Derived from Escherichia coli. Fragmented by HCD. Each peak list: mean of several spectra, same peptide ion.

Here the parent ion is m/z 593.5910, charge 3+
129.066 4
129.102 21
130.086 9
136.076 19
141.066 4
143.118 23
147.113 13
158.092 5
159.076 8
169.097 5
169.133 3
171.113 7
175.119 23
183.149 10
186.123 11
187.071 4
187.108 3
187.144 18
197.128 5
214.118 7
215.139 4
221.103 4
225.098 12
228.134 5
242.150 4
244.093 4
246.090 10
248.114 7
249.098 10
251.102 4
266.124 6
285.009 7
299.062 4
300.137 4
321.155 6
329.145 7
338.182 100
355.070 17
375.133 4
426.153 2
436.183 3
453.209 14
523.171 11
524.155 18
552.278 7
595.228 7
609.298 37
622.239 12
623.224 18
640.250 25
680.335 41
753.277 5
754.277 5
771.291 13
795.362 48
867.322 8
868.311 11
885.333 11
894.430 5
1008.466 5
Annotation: 175.119 y1; 338.182 y2; 453.209 y3; 552.278 y4; 609.298 y5; 680.335 y6; 795.362 y7; 894.430 y8; 1008.466 y9; 266.124 b2; 426.153 b3; 640.250 b5; 771.291 b6; 885.333 b7; 158.092 y1-NH3; 321.155 y2-NH3; 436.183 y3-NH3; 248.114 b2-H2O; 249.098 b2-NH3; 523.171 b4-H2O; 524.155 b4-NH3; 622.239 b5-H2O; 623.224 b5-NH3; 753.277 b6-H2O; 867.322 b7-H2O; 868.311 b7-NH3; 129.066 AG internal; 159.076 DA-CO internal; 186.123 NV-CO internal; 187.071 DA internal; 214.118 NV internal; 228.134 AGV internal; 244.093 DAG internal; 246.090 MN internal; 329.145 NVD internal; 375.133 C[+57.0215]DV internal; 136.076 imm Y
Ranking:
1. QHC[+57.0215]DVMNVDAGVDYR	0.99
Mods: carbamidomethylation on C3
Calculated mass: 1777.7512 Da
Matched intensity: 73%